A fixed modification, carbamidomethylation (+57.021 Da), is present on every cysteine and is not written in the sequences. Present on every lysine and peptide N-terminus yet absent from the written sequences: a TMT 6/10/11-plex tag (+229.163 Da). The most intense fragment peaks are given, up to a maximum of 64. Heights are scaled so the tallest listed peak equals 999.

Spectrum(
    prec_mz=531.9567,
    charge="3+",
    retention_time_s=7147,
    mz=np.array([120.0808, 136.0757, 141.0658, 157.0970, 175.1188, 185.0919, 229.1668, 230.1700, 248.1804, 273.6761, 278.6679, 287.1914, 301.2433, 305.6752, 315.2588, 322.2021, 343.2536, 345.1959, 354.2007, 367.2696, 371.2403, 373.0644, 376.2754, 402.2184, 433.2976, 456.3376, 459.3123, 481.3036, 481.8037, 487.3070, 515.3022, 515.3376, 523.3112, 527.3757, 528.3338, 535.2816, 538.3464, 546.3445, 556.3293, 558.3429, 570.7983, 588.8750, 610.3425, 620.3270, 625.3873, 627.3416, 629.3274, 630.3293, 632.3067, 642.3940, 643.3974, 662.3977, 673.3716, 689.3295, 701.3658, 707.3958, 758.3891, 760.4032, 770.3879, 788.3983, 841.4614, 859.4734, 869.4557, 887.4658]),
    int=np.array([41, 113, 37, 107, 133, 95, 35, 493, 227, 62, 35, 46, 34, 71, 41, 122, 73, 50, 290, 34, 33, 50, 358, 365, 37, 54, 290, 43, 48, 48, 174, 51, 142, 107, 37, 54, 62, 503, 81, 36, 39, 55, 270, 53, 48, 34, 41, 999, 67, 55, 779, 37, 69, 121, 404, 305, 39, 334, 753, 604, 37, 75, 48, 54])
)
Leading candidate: GDLDASVPSM(+15.99)K
Chance of being right: 99%
Modifications: oxidation on M10
Monoisotopic mass: 1592.8486 Da
Precursor mass error: -0.2 ppm
Matched intensity: 79%
Bonds covered: 10 of 10
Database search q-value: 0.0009
Observed mass: 1592.848 Da
Order taken from the database: none
Peak identities:
376.2754	y1+
523.3112	y2+
610.3425	y3+
305.6752	y3++
707.3958	y4+
354.2007	y4++
287.1914	b1+
402.2184	b2+
515.3022	b3+
630.3293	b4+
701.3658	b5+
788.3983	b6+
887.4658	b7+
459.3123	y2-CH4SO+
546.3445	y3-CH4SO+
273.6761	y3-CH4SO++
643.3974	y4-CH4SO+
322.2021	y4-CH4SO++
345.1959	y4-H2O++
770.3879	b6-H2O+
869.4557	b7-H2O+
487.3070	a3+
673.3716	a5+
760.4032	a6+
859.4734	a7+
157.0970	internal PS-CO
185.0919	internal PS
230.1700	whole tag

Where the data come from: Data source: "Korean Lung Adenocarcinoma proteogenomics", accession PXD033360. Sample source (organism): Homo sapiens. Experimental condition: material: lung tissue; clinical group: never-smoker lung adenocarcinoma without EGFR or ALK alteration; extract: tryptic peptides, high-pH reversed-phase fraction, global proteome; fraction: 12. The sample was digested using trypsin. Instrument: Q Exactive; fragmentation: HCD.